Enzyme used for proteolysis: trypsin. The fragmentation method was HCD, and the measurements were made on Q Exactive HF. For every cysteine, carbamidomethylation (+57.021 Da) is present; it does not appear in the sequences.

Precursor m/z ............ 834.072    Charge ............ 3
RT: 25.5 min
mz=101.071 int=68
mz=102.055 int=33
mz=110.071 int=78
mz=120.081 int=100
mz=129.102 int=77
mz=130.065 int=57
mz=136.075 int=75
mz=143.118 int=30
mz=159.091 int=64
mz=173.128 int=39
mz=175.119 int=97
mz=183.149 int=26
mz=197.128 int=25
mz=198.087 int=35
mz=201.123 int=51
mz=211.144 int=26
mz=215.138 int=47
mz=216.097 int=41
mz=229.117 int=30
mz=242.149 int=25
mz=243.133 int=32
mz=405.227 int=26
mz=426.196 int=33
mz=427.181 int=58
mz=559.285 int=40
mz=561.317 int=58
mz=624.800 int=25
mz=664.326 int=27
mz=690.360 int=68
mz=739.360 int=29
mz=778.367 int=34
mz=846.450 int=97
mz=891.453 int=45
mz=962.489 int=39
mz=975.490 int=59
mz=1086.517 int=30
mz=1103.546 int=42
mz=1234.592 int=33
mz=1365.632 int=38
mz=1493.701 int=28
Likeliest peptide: QSLDLAELHQMMQEGVEGVVMR
Posterior probability: 0.99
Molecular formula: C104H174N30O35S3
Matched intensity: 65%
Backbone bonds with an ion: 12 of 21
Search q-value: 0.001
Precursor neutral mass: 2499.194 Da
What each peak is: 101.07 [a1]; 102.06 [immonium E]; 110.07 [immonium H]; 173.13 [int(SL-CO)]; 175.12 [y1]; 198.09 [b2-H2O]; 201.12 [int(SL)]; 215.14 [int(EL-CO)]; 216.10 [b2]; 229.12 [int(LD)]; 243.13 [int(EL)]; 405.23 [y3]; 426.20 [b4-H2O]; 427.18 [b4-NH3]; 559.29 [b10-H2O 2+]; 561.32 [y5]; 624.80 [b11-H2O 2+]; 690.36 [y6]; 739.36 [b7-H2O]; 846.45 [y8]; 975.49 [y9]; 1086.52 [y19 2+]; 1103.55 [y10]; 1234.59 [y11]; 1365.63 [y12]; 1493.70 [y13]